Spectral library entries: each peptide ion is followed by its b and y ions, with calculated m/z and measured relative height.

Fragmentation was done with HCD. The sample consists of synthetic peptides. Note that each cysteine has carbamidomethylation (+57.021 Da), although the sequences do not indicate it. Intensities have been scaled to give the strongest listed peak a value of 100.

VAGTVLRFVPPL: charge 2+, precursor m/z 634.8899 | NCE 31
mz: 171.113, int: 5 <b2>
mz: 228.134, int: 3 <b3>
mz: 229.155, int: 27 <y2>
mz: 326.207, int: 100 <y3>
mz: 329.182, int: 2 <b4>
mz: 422.756, int: 2 <b8++>
mz: 520.816, int: 3 <b10++>
mz: 569.343, int: 2 <b11++>
mz: 697.436, int: 2 <b7>
mz: 841.529, int: 4 <y7>
mz: 844.504, int: 10 <b8>
mz: 940.598, int: 2 <y8>
mz: 943.572, int: 69 <b9>
mz: 1098.667, int: 7 <y10>
mz: 1169.704, int: 2 <y11>

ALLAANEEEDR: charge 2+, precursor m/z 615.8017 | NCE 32
mz: 175.119, int: 22 <y1>
mz: 185.128, int: 93 <b2>
mz: 290.146, int: 11 <y2>
mz: 298.213, int: 46 <b3>
mz: 369.250, int: 11 <b4>
mz: 396.162, int: 1 <y6++>
mz: 419.188, int: 9 <y3>
mz: 431.680, int: 2 <y7++>
mz: 440.287, int: 2 <b5>
mz: 523.741, int: 6 <y9++>
mz: 548.231, int: 21 <y4>
mz: 677.274, int: 16 <y5>
mz: 791.317, int: 46 <y6>
mz: 862.354, int: 83 <y7>
mz: 933.391, int: 100 <y8>
mz: 1046.475, int: 47 <y9>

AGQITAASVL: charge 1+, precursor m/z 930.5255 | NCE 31
mz: 129.066, int: 10 <b2>
mz: 257.124, int: 100 <b3>
mz: 370.208, int: 25 <b4>
mz: 471.256, int: 24 <b5>
mz: 542.293, int: 43 <b6>
mz: 613.330, int: 36 <b7>
mz: 700.362, int: 16 <b8>

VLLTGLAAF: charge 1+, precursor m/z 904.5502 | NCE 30
mz: 166.086, int: 12 <y1>
mz: 213.160, int: 61 <b2>
mz: 237.123, int: 14 <y2>
mz: 308.160, int: 13 <y3>
mz: 326.244, int: 27 <b3>
mz: 427.292, int: 17 <b4>
mz: 484.313, int: 100 <b5>
mz: 597.397, int: 45 <b6>
mz: 668.434, int: 39 <b7>
mz: 739.471, int: 15 <b8>

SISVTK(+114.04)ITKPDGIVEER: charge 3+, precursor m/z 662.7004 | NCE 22
mz: 201.123, int: 14 <b2>
mz: 288.155, int: 5 <b3>
mz: 304.162, int: 2 <y2>
mz: 457.733, int: 12 <y8++>
mz: 521.780, int: 7 <y9++>
mz: 532.273, int: 1 <y4>
mz: 536.822, int: 13 <b9++>
mz: 572.304, int: 4 <y10++>
mz: 628.846, int: 5 <y11++>
mz: 702.378, int: 3 <y6>
mz: 730.409, int: 2 <b6>
mz: 749.915, int: 10 <y12++>
mz: 800.439, int: 30 <y13++>
mz: 841.970, int: 1 <b15++>
mz: 843.493, int: 4 <b7>
mz: 849.973, int: 12 <y14++>
mz: 893.489, int: 100 <y15++>
mz: 914.458, int: 30 <y8>
mz: 944.541, int: 7 <b8>
mz: 1072.636, int: 3 <b9>

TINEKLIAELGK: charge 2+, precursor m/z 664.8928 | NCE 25
mz: 204.134, int: 30 <y2>
mz: 215.139, int: 30 <b2>
mz: 317.218, int: 30 <y3>
mz: 446.261, int: 10 <y4>
mz: 458.225, int: 10 <b4>
mz: 517.298, int: 20 <y5>
mz: 557.827, int: 100 <y10++>
mz: 614.369, int: 10 <y11++>
mz: 630.382, int: 20 <y6>
mz: 699.404, int: 10 <b6>
mz: 743.466, int: 30 <y7>
mz: 812.488, int: 10 <b7>
mz: 871.561, int: 20 <y8>
mz: 1000.604, int: 10 <y9>
mz: 1012.567, int: 20 <b9>
mz: 1114.647, int: 50 <y10>
mz: 1125.651, int: 10 <b10>

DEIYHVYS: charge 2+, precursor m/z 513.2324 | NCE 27
mz: 106.050, int: 19 <y1>
mz: 245.077, int: 100 <b2>
mz: 253.124, int: 8 <y4++>
mz: 269.113, int: 16 <y2>
mz: 329.645, int: 3 <b5++>
mz: 358.161, int: 7 <b3>
mz: 379.179, int: 4 <b6++>
mz: 391.198, int: 6 <y6++>
mz: 505.241, int: 20 <y4>
mz: 658.283, int: 30 <b5>
mz: 668.304, int: 57 <y5>
mz: 757.352, int: 61 <b6>
mz: 781.388, int: 67 <y6>
mz: 920.415, int: 20 <b7>

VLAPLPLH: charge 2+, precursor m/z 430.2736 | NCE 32
mz: 156.077, int: 52 <y1>
mz: 213.160, int: 61 <b2>
mz: 269.161, int: 7 <y2>
mz: 284.197, int: 5 <b3>
mz: 288.679, int: 33 <y5++>
mz: 324.197, int: 3 <y6++>
mz: 366.214, int: 100 <y3>
mz: 479.298, int: 14 <y4>
mz: 576.350, int: 27 <y5>
mz: 647.388, int: 23 <y6>
mz: 760.472, int: 3 <y7>

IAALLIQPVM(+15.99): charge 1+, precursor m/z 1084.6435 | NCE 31
mz: 166.053, int: 21 <y1>
mz: 185.128, int: 7 <b2>
mz: 256.166, int: 41 <b3>
mz: 265.122, int: 20 <y2>
mz: 362.174, int: 86 <y3>
mz: 369.250, int: 100 <b4>
mz: 482.334, int: 86 <b5>
mz: 490.233, int: 26 <y4>
mz: 595.418, int: 18 <b6>
mz: 603.317, int: 3 <y5>
mz: 716.401, int: 1 <y6>
mz: 723.476, int: 8 <b7>

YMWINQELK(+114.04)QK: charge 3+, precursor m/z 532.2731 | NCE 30
mz: 147.113, int: 24 <y1>
mz: 275.171, int: 30 <y2>
mz: 295.111, int: 45 <b2>
mz: 315.700, int: 6 <y4++>
mz: 444.251, int: 5 <y6++>
mz: 481.190, int: 51 <b3>
mz: 501.272, int: 19 <y7++>
mz: 517.309, int: 92 <y3>
mz: 557.814, int: 10 <y8++>
mz: 594.274, int: 15 <b4>
mz: 630.393, int: 100 <y4>
mz: 650.854, int: 36 <y9++>
mz: 716.374, int: 11 <y10++>
mz: 759.436, int: 54 <y5>
mz: 836.376, int: 11 <b6>
mz: 887.495, int: 30 <y6>
mz: 965.419, int: 6 <b7>
mz: 1001.537, int: 89 <y7>
mz: 1114.621, int: 19 <y8>

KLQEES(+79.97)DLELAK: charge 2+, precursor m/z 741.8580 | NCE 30
mz: 147.113, int: 100 <y1>
mz: 218.150, int: 98 <y2>
mz: 242.186, int: 27 <b2>
mz: 331.234, int: 65 <y3>
mz: 370.245, int: 18 <b3>
mz: 460.277, int: 27 <y4>
mz: 499.287, int: 18 <b4>
mz: 573.361, int: 40 <y5>
mz: 621.268, int: 16 <y10++>
mz: 628.330, int: 13 <b5>
mz: 633.287, int: 9 <b10++>
mz: 677.811, int: 11 <y11++>
mz: 688.388, int: 16 <y6>
mz: 855.386, int: 15 <y7>
mz: 910.355, int: 22 <b7>
mz: 984.429, int: 11 <y8>
mz: 1023.439, int: 9 <b8>
mz: 1152.482, int: 62 <b9>
mz: 1265.566, int: 18 <b10>
mz: 1336.603, int: 20 <b11>
mz: 1354.614, int: 29 <y11>

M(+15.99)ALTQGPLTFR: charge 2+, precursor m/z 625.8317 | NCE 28
mz: 175.119, int: 8 <y1>
mz: 219.080, int: 81 <b2>
mz: 322.187, int: 16 <y2>
mz: 332.164, int: 91 <b3>
mz: 409.730, int: 3 <y7++>
mz: 423.235, int: 14 <y3>
mz: 433.212, int: 20 <b4>
mz: 460.253, int: 4 <y8++>
mz: 516.795, int: 5 <y9++>
mz: 536.319, int: 1 <y4>
mz: 561.270, int: 8 <b5>
mz: 618.292, int: 5 <b6>
mz: 633.372, int: 28 <y5>
mz: 690.393, int: 86 <y6>
mz: 818.452, int: 50 <y7>
mz: 828.428, int: 1 <b8>
mz: 919.500, int: 100 <y8>
mz: 929.476, int: 1 <b9>
mz: 1032.584, int: 35 <y9>
mz: 1103.621, int: 6 <y10>

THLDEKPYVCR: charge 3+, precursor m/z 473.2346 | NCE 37
mz: 175.119, int: 15 <y1>
mz: 239.114, int: 51 <b2>
mz: 335.150, int: 10 <y2>
mz: 347.671, int: 15 <y5++>
mz: 352.198, int: 13 <b3>
mz: 411.718, int: 4 <y6++>
mz: 434.218, int: 28 <y3>
mz: 467.225, int: 12 <b4>
mz: 590.295, int: 1 <y9++>
mz: 596.267, int: 3 <b5>
mz: 597.281, int: 46 <y4>
mz: 694.334, int: 100 <y5>
mz: 822.429, int: 3 <y6>
mz: 951.472, int: 2 <y7>
mz: 1066.499, int: 2 <y8>